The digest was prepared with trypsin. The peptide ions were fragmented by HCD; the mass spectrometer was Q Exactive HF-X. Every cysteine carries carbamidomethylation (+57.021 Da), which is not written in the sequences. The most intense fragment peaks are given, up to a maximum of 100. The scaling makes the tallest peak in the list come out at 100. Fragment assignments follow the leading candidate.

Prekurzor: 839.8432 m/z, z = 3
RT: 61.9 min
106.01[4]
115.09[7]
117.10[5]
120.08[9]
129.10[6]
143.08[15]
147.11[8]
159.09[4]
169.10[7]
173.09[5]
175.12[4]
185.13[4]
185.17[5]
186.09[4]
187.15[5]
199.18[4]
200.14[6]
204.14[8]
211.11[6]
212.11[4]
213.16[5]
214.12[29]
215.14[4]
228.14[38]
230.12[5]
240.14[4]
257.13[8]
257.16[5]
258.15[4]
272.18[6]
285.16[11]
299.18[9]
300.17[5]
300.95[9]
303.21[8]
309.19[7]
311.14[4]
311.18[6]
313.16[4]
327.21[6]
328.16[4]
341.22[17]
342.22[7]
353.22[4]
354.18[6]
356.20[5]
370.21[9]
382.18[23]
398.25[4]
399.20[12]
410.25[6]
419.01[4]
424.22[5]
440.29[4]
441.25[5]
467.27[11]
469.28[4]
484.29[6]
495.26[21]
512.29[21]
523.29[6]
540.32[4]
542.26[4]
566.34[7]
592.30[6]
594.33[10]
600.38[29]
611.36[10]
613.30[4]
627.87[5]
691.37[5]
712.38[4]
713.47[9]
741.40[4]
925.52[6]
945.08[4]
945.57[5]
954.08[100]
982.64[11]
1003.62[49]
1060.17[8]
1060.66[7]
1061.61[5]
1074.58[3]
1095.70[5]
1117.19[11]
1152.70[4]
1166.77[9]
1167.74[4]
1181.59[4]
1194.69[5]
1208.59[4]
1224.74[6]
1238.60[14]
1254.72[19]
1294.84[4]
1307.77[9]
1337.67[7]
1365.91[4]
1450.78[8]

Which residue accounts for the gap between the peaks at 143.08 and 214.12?
It works out to 71.04, which fits alanine (A) (residue mass 71.04).

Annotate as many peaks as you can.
[(147.11, "y1 +K"), (204.14, "y2 +G"), (303.21, "y3 +V"), (600.38, "y6 +PSL"), (713.47, "y7 +L"), (982.64, "y10 +GLV"), (1166.77, "y12 +AI"), (1365.91, "y14 +AK"), (954.08, "y20++"), (1003.62, "y21++ +V"), (1117.19, "y23++ +NI"), (1152.70, "y24++ +A"), (143.08, "b2 +AA"), (214.12, "b3 +A"), (285.16, "b4 +A"), (399.20, "b5 +N"), (512.29, "b6 +I"), (611.36, "b7 +V"), (129.10, "y1-H2O"), (945.08, "y20-H2O++"), (945.57, "y20-NH3++"), (382.18, "b5-NH3"), (495.26, "b6-NH3"), (594.33, "b7-NH3"), (115.09, "a2"), (257.16, "a4"), (484.29, "a6"), (185.13, "internal AI"), (185.17, "internal IV-CO"), (186.09, "internal AN"), (200.14, "internal AK"), (212.11, "internal PN"), (213.16, "internal IV"), (228.14, "internal NI"), (230.12, "internal TGA"), (257.13, "internal AAN"), (299.18, "internal ANI"), (311.18, "internal VPN"), (313.16, "internal PNT"), (327.21, "internal NIV"), (328.16, "internal AAAN"), (342.22, "internal AAKA"), (398.25, "internal ANIV"), (542.26, "internal PNTTGA")]

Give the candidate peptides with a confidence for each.
AAAANIVPNTTGAAKAIGLVLPSLVGK
How sure: very high

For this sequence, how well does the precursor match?
With a calculated m/z of 839.8303, the error comes to +15.4 ppm.

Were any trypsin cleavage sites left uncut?
No cut occurred after K15, so the count is 1.